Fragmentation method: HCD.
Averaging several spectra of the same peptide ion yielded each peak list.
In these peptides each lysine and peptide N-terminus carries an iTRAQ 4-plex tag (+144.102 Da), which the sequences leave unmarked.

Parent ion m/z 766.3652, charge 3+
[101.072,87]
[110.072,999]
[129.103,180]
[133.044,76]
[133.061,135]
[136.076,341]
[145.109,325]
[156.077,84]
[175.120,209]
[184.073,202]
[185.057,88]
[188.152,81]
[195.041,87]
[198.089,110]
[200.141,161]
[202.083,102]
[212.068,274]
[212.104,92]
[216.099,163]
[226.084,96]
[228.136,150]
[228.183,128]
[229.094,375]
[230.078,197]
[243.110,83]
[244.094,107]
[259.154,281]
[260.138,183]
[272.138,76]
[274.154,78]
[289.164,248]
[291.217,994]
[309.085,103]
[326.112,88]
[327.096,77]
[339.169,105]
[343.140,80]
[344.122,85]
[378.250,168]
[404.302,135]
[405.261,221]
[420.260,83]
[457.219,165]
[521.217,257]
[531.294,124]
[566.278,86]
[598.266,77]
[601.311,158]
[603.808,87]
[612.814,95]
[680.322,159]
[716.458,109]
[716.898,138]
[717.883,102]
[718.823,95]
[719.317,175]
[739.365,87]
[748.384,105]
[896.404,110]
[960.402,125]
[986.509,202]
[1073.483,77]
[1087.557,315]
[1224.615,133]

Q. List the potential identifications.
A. DM(+15.99)NPNNNLHTNNNILENR
Conf.: near certain

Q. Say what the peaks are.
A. 110.072: immonium H, 145.109: tag ion, 175.120: y1, 260.138: b1, 272.138: y2-NH3, 289.164: y2, 343.140: internal NNN, 457.219: b3-CH4SO, 521.217: b3, 531.294: y4, 603.808: y10-H2O(2+), 612.814: y10(2+), 896.404: b7-CH4SO, 960.402: b7, 986.509: y8, 1073.483: b8, 1087.557: y9, 1224.615: y10

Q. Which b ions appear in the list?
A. b1, b3, b7 and b8.

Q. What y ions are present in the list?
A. y1, y2, y4, y8, y9 and y10.